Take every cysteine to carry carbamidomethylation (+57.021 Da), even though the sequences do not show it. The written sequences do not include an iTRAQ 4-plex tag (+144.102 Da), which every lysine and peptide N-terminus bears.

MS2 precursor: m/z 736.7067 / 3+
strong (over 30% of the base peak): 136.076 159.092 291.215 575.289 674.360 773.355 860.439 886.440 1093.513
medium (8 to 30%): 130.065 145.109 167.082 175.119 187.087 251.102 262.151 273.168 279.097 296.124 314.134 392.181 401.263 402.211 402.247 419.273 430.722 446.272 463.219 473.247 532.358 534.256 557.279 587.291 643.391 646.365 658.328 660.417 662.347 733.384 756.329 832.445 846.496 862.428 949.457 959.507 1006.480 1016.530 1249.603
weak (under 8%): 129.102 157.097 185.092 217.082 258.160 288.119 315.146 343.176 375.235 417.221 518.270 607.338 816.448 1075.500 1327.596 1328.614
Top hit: GTNTGVWVGVSGSEASEALSR 99%
Chemical formula: C90[13C]3H150N27[15N]O34; Monoisotopic mass: 2207.0940 Da; Explained intensity: 52%; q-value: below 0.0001; Source protein: Fatty acid synthase (Fasn, P19096); Position in protein: 102-122; Measured neutral mass: 2207.098 Da
Assignments: b6 = 674.360; imm. W = 159.092; b5 = 575.289; y11 = 1093.513; b7 = 860.439; y10 = 1006.480; y7 = 733.384; y1 = 175.119; y13 = 1249.603; a6 = 646.365; y6 = 662.347; b9 = 1016.530; y4 = 446.272; tag ion = 145.109; y9 = 949.457; y8 = 862.428; y2 = 262.151; b8 = 959.507; a7 = 832.445; b5-H2O = 557.279; y11-H2O = 1075.500; b4 = 518.270; b3 = 417.221; int(SEA) = 288.119; int(GV) = 157.097; int(GVW) = 343.176; int(GV-CO) = 129.102; y3 = 375.235; int(SE) = 217.082

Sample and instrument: The specimen is from Mus musculus. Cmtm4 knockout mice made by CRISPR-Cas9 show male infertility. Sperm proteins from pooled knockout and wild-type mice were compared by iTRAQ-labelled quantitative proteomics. Experimental condition: material: sperm; itraq mix: Cmtm4 knockout and wild type. enzyme=trypsin. Spectra from Q Exactive.